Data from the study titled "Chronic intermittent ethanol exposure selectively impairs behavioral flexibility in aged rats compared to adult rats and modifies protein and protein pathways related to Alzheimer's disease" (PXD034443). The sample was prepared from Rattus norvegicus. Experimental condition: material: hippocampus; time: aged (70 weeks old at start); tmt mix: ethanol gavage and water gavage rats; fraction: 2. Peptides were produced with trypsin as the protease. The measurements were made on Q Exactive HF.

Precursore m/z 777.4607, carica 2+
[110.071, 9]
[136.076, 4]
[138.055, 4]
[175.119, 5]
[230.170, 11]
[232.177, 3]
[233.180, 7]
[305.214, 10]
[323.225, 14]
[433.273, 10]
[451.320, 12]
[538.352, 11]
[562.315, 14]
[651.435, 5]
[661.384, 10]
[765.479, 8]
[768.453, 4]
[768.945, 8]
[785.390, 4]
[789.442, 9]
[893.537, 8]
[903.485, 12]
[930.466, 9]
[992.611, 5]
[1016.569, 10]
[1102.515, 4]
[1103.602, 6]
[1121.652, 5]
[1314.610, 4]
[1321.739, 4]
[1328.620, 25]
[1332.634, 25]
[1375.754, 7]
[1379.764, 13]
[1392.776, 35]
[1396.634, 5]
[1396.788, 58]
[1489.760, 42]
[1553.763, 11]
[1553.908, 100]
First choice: (+304.21)-QEVQNLSK(+304.21)
Probability: 99%
Mods: a TMTpro tag on the N-terminus and a TMTpro tag on K8
Precursor mass error: -0.1 ppm
Matched intensity: 45%
Backbone bonds with an ion: 7 of 7
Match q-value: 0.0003
Source protein: Dihydropyrimidinase-related protein 3 (Dpysl3, Q62952)
Residues: 150-157
Observed mass: 1552.907 Da
Order not fixed by the main ion series: none
Ion assignments: tag ion = 305.214, b1 = 433.273, y1 = 451.320, y2 = 538.352, b2 = 562.315, y3 = 651.435, b3 = 661.384, y4 = 765.479, precursor-H2O^2 = 768.453, precursor-NH3^2 = 768.945, b4 = 789.442, y5 = 893.537, b5 = 903.485, y6 = 992.611, b6 = 1016.569, b7 = 1103.602, y7 = 1121.652, precursor = 1553.908